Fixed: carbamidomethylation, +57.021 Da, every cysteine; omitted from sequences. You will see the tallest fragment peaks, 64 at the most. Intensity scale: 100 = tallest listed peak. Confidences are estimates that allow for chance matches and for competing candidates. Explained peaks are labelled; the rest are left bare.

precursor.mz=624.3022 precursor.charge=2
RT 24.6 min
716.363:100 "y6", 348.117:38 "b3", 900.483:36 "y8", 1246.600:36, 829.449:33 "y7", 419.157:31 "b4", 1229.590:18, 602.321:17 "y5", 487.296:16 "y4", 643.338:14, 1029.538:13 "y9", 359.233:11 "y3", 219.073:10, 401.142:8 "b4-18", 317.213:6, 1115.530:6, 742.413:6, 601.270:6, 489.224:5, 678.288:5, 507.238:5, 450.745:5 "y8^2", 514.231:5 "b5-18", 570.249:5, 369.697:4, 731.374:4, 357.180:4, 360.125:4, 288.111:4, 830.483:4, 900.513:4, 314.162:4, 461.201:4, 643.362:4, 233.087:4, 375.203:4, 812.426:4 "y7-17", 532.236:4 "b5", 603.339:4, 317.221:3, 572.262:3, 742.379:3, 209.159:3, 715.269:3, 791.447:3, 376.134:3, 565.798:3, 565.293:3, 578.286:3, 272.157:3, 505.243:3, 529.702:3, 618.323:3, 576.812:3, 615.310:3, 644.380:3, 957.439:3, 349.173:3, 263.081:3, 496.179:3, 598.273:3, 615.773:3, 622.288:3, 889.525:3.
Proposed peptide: SMEAINDQALR, near certain, 99%
Modifications: none
Theoretical neutral mass: 1246.5976 Da
Backbone bonds with an ion: 7 of 10
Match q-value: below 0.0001
Order not fixed by the main ion series: S1-M2, A9-R11

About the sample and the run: Cleavage enzyme: trypsin.